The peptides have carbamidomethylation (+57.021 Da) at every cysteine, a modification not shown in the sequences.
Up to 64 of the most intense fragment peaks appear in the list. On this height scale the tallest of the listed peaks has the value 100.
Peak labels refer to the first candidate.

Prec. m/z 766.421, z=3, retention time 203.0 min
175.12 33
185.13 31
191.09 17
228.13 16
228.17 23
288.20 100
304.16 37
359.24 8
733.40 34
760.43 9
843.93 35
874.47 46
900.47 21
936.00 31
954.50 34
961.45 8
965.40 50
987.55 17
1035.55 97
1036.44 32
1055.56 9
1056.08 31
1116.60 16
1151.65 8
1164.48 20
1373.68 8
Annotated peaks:
- 175.12: y1 +R
- 288.20: y2 +L
- 359.24: y3 +A
- 760.43: y7
- 874.47: y8 +N
- 987.55: y9 +L
- 1116.60: y10 +E
- 1373.68: y12 +EQ
- 843.93: y15++ +AEI
- 900.47: y16++ +L
- 936.00: y17++ +A
- 1035.55: y19++ +AQ
- 228.17: b2 +VK
- 185.13: int. AL
- 228.13: int. LN
Possible peptides: {"VKAQALAEIEQELNSAKDALR": "99%"}
Matched intensity: 64%
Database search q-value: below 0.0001
Protein match: ATP synthase subunit b (atpF, Q88BX0)
Observed mass: 2296.241 Da
Residues the ladder does not order: V1-K2, A3-Q4, A7-I9, E10-Q11, S15-D18

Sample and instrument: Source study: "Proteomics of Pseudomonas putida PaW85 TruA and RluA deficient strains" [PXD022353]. Sample: Pseudomonas putida KT2440. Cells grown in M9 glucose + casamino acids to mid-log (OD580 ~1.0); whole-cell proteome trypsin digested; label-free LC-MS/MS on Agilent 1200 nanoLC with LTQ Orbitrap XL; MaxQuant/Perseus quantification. Conditions of this sample: strain: PaW85 (KT2440 isogenic); material: whole cells; genotype: wild type; medium: M9 glucose + casamino acids; time: mid-log phase. The digesting enzyme was trypsin. For these measurements the instrument was LTQ Orbitrap XL.